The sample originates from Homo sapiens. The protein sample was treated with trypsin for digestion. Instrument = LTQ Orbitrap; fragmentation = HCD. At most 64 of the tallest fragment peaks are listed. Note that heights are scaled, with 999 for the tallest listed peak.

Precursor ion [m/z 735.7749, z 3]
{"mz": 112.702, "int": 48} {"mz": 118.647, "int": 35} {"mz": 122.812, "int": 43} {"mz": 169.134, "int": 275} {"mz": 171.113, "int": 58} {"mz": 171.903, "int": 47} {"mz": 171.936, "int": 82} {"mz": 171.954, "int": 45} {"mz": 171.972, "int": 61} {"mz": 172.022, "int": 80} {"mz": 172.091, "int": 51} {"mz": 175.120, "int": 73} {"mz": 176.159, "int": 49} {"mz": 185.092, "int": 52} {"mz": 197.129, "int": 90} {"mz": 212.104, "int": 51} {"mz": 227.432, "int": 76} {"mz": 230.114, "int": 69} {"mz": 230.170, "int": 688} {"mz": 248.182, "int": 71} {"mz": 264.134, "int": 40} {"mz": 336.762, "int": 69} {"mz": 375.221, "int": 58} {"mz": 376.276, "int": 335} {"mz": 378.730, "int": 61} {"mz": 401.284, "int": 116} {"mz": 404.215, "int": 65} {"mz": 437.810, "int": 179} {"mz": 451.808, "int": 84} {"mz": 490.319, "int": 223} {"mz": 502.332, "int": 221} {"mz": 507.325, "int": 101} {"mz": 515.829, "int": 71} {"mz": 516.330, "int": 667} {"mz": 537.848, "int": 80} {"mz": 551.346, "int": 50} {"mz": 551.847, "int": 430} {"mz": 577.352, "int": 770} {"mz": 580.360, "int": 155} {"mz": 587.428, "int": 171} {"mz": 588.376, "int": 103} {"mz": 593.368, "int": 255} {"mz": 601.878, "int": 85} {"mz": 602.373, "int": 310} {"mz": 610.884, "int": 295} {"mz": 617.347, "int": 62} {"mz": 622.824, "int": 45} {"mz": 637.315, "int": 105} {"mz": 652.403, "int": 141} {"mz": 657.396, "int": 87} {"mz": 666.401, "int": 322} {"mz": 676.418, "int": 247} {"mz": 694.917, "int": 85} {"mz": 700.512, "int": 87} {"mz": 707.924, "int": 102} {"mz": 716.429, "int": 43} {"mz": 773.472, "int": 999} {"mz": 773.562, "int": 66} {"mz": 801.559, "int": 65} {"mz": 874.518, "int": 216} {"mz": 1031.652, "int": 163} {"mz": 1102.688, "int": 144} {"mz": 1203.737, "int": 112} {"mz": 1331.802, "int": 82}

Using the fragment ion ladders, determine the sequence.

The precursor ion (m/z 735.7749, charge 3+) has a neutral mass of 2204.303 Da.

y ions, from the C-terminus, starting at water plus a proton (19.018):
y1 376.276: +357.258 = K(+229.16)
y2 490.319: +114.043 = N
y3 577.352: +87.033 = S
y4 676.418: +99.066 = V
y5 773.472: +97.054 = P
y6 874.518: +101.046 = T
Mass difference, last y ion to MH+: 1330.79 = a stretch of undetermined residues

b series, read from the N-terminus, beginning at a proton (1.007):
b1 587.428: +586.421 = K(+229.16) with the terminal +229.16
b2 700.512: +113.084 = L/I
b3 801.559: +101.047 = T
b5 1031.652: +230.093 = possibly E + T, or M + V
b6 1102.688: +71.036 = A
b7 1203.737: +101.049 = T
b8 1331.802: +128.065 = Q

These singly charged ions give only part of the sequence: [+229.1629]-K[+229.1629]LT[gap 230.093]ATQTPVSNK[+229.1629]. Any L could be I.

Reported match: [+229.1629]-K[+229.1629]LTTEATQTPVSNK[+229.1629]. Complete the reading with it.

Gap 230.093 -> TE (230.090)
Whole peptide: calculated 2204.298 Da, measured 2204.303.

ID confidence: high, 99%
Annotation:
169.13	int. PV-28
197.13	int. PV
212.10	int. TQ-18
230.11	int. TQ
230.17	intact tag
376.28	y1
378.73	y5-17^2+
401.28	b3^2+
451.81	b4^2+
490.32	y2
507.33	b5-18^2+
516.33	b5^2+
551.85	b6^2+
577.35	y3
587.43	b1
593.37	b7-18^2+
602.37	b7^2+
657.40	b8-18^2+
666.40	b8^2+
676.42	y4
700.51	b2
707.92	b9-18^2+
773.47	y5
773.56	a3
801.56	b3
874.52	y6
1031.65	b5
1102.69	b6
1203.74	b7
1331.80	b8